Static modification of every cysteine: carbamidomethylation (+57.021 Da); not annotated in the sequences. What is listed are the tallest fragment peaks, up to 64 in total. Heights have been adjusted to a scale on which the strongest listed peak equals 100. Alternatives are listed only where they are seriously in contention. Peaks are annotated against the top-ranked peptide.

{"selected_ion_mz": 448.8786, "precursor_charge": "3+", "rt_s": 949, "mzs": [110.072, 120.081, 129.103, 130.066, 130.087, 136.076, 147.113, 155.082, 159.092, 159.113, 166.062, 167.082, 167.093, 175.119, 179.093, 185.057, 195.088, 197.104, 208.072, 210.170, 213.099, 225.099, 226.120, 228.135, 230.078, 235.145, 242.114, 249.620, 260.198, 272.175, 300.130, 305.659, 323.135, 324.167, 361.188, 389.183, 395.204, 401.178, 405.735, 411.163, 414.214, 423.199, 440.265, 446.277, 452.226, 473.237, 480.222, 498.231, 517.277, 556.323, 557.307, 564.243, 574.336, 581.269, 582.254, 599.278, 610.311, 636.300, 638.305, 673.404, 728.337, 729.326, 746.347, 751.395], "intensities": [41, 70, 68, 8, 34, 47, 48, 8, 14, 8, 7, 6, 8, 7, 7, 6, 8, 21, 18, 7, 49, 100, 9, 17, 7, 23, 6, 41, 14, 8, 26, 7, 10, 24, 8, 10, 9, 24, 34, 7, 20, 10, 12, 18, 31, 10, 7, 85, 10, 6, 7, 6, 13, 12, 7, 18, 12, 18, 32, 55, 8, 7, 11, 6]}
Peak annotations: 213.099 y2, 300.130 y3, 401.178 y4, 498.231 y5, 249.620 y5^2, 230.078 b2, 599.278 b6, 746.347 b7, 195.088 y2-18, 480.222 y5-18, 581.269 b6-18, 582.254 b6-17, 728.337 b7-18, 729.326 b7-17, 242.114 int. PGS, 389.183 int. PGSF, 423.199 int. PTSH, 110.072 imm H, 120.081 imm F
Interpretation: DNKPGSFTPTSHG
Assignment confidence: 0.99
Alternatives: none close
Calculated monoisotopic mass: 1343.6106 Da
Share of listed intensity explained: 35%
Bond coverage: 7 of 12
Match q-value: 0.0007
Source protein: Uncharacterized protein LOC116294986 (LOC116294986, A0A6P8HTI4)
Protein positions: 44-56
Peptide ends: one end was not made by the enzyme
Order taken from the database: D1-N2, K3-S6, H12-G13

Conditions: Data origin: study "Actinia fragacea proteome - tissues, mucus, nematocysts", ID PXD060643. Derived from Actinia fragacea. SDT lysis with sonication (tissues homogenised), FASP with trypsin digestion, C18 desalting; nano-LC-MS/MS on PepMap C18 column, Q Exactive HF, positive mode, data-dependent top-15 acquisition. The sample: extract: SDT buffer protein extract, trypsin digest. Digestion was done with trypsin. The spectra come from Q Exactive HF, and fragmentation was by HCD.